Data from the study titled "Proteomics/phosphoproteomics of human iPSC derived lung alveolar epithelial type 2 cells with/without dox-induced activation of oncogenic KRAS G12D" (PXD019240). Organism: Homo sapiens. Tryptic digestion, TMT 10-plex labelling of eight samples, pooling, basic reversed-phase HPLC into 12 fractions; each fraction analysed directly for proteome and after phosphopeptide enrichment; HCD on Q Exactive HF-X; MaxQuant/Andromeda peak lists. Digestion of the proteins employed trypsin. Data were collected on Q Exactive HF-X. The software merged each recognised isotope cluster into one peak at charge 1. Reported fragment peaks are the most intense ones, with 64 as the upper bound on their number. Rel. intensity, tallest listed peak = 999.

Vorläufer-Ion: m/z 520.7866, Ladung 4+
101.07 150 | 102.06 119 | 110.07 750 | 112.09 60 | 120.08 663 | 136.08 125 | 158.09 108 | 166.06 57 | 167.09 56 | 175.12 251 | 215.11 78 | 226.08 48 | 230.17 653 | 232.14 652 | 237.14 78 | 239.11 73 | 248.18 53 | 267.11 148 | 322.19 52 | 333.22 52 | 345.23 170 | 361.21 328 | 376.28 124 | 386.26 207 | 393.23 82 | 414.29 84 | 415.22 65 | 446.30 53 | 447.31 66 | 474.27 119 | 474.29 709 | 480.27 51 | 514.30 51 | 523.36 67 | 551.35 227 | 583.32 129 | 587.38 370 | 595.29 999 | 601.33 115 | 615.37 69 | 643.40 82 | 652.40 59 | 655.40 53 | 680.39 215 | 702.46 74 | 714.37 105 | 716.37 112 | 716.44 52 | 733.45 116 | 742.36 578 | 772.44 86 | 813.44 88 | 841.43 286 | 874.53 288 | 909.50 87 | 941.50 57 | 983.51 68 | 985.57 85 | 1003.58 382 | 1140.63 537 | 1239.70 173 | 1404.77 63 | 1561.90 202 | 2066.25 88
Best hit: [+229.1629]-YSDFVVHEIGK[+229.1629]DGR
Reliability: 99%
PTMs: a TMT 6/10/11-plex tag on the N-terminus and a TMT 6/10/11-plex tag on K11 | Calculated monoisotopic mass: 2079.1155 Da | Precursor error: +0.9 ppm | Source protein: Pseudouridylate synthase 7 homolog (PUS7, Q96PZ0) | Protein positions: 134-147 | Neutral mass: 2079.117 Da | Order not fixed by the main ion series: I9-D12
Matched peaks:
| m/z | ion |
|---|---|
| 595.29 | b3 |
| 110.07 | immonium H |
| 120.08 | immonium F |
| 230.17 | tag ion |
| 232.14 | y2 |
| 742.36 | b4 |
| 1140.63 | y8 |
| 1003.58 | y7 |
| 874.53 | y6 |
| 841.43 | b5 |
| 175.12 | y1 |
| 1239.70 | y9 |
| 267.11 | int HE |
| 136.08 | immonium Y |
| 102.06 | immonium E |
| 158.09 | y1-17 |
| 714.37 | a4 |
| 813.44 | a5 |
| 985.57 | y7-18 |
| 643.40 | int IGK[+229.1629]D |
| 393.23 | b1 |
| 237.14 | int VH |
| 215.11 | y2-17 |
| 239.11 | int HE-28 |
| 112.09 | immonium R-17 |
| 480.27 | b2 |